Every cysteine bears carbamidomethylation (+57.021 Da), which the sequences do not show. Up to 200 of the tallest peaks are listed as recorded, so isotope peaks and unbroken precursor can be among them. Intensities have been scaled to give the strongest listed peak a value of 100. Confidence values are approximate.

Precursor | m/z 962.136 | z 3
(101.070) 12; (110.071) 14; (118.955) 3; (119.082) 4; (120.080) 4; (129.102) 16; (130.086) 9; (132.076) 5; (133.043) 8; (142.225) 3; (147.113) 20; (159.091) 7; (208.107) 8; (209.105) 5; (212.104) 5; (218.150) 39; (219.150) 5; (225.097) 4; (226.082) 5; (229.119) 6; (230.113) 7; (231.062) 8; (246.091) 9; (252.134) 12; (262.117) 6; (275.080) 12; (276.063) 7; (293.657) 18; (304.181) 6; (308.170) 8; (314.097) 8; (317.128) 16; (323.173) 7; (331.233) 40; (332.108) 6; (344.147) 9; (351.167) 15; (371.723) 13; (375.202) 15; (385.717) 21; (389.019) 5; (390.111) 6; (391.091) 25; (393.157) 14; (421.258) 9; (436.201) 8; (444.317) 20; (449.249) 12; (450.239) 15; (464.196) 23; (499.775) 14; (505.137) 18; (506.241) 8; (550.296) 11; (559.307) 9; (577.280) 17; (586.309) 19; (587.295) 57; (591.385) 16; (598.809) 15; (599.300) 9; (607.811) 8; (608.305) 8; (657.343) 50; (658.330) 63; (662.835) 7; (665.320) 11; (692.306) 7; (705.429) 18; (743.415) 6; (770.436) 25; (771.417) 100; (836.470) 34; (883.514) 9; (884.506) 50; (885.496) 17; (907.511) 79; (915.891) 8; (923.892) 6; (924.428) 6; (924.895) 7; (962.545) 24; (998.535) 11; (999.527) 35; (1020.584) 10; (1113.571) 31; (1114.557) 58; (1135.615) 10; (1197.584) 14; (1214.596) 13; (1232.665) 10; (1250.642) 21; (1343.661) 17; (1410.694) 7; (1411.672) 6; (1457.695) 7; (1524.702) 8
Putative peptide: QPAAVHALIDDTQNCDDIAMNFIIAK - 99%
Modified residues: only the fixed ones
Formula: C124H198N34O41S2
Backbone bonds with an ion: 12 of 25
Stretches of unproven order: Q1-Q13, N14-C15
Marked peaks: 101.070 -> a1, 110.071 -> H immonium, 120.080 -> F immonium, 129.102 -> y1-H2O, 130.086 -> y1-NH3, 133.043 -> C(cam) immonium, 147.113 -> y1, 208.107 -> b2-H2O, 212.104 -> int. TQ-H2O, 218.150 -> y2, 229.119 -> int. ID, 230.113 -> int. TQ, 231.062 -> int. DD, 246.091 -> int. MN, 262.117 -> int. NF, 275.080 -> int. NC, 276.063 -> int. CD, 293.657 -> b6-H2O²⁺, 308.170 -> int. AVH, 314.097 -> int. DDT-H2O, 317.128 -> int. AMN, 331.233 -> y3, 332.108 -> int. DDT, 344.147 -> int. IDD, 351.167 -> b4-NH3, 375.202 -> int. NFI, 385.717 -> b8-H2O²⁺, 391.091 -> int. CDD, 393.157 -> int. MNF, 421.258 -> int. VHAL, 444.317 -> y4, 449.249 -> b5-H2O, 450.239 -> b5-NH3, 464.196 -> int. AMNF, 499.775 -> b10-H2O²⁺, 505.137 -> int. NCDD, 506.241 -> int. MNFI, 559.307 -> y10-H2O²⁺, 586.309 -> b6-H2O, 587.295 -> b6-NH3, 591.385 -> y5, 607.811 -> b12-H2O²⁺, 608.305 -> b12-NH3²⁺, 657.343 -> b7-H2O, 658.330 -> b7-NH3, 705.429 -> y6, 770.436 -> b8-H2O, 771.417 -> b8-NH3, 836.470 -> y7, 883.514 -> b9-H2O, 884.506 -> b9-NH3, 907.511 -> y8, 923.892 -> b17-H2O²⁺, 998.535 -> b10-H2O, 999.527 -> b10-NH3, 1020.584 -> y9, 1113.571 -> b11-H2O, 1114.557 -> b11-NH3, 1135.615 -> y10, 1250.642 -> y11, 1343.661 -> b13-NH3, 1457.695 -> b14-NH3, 1524.702 -> y13

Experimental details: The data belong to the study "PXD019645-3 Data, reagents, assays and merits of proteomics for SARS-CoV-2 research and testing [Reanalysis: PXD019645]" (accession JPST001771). Proteins were subjected to digestion with trypsin. Source instrument: Orbitrap Fusion Lumos.